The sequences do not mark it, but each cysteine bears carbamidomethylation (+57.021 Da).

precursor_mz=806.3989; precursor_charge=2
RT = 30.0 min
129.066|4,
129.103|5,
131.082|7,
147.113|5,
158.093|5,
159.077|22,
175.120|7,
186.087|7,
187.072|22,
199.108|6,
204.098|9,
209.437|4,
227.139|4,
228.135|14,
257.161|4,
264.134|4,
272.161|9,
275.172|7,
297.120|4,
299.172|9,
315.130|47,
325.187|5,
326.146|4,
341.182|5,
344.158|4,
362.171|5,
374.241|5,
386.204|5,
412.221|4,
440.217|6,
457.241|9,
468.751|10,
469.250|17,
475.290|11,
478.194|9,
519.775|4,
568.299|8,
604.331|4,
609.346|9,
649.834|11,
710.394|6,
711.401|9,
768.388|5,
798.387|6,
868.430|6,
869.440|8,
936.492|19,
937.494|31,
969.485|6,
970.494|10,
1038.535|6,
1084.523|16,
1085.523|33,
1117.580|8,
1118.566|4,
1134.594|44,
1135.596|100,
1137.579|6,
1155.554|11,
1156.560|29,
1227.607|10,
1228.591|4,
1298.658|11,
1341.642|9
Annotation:
* 315.13 = b3
* 1134.59 = y10
* 187.07 = b2
* 159.08 = a2
* 936.49 = y8
* 468.75 = y8^2
* 478.19 = b4
* 609.35 = y5
* 175.12 = y1
* 710.39 = y6
* 158.09 = y1-NH3
* 362.17 = internal YPT
* 297.12 = b3-H2O
Matches: {"DAQYPTPETPISHR": "toss-up", "DAQYPTPETPLSHR": "long shot"}
The I/L forms fit the peaks equally well.
Measured neutral mass: 1610.783 Da
Apparently also in the isolation window: SALNAANTTYETVQK, charge 2, m/z 805.91; its peaks: y1 147.11, b3 272.16, y2 275.17, y3 374.24, b4 386.20, b5 457.24, y4 475.29, y5 604.33, y8 969.49

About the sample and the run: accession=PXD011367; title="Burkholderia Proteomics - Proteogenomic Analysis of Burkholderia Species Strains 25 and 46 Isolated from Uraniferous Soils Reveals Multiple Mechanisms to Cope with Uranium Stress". Species sampled: Burkholderia sp. H5.7(2011). Conditions of this sample: strain: SRS-46; genome: SAMN08567954; material: cells; treatment: uranyl nitrate; dose: 1000 µM uranium; time: 1 day; medium: 4 M medium with 0.04% yeast extract. The enzyme used for digestion was trypsin. Instrument of acquisition: Q Exactive.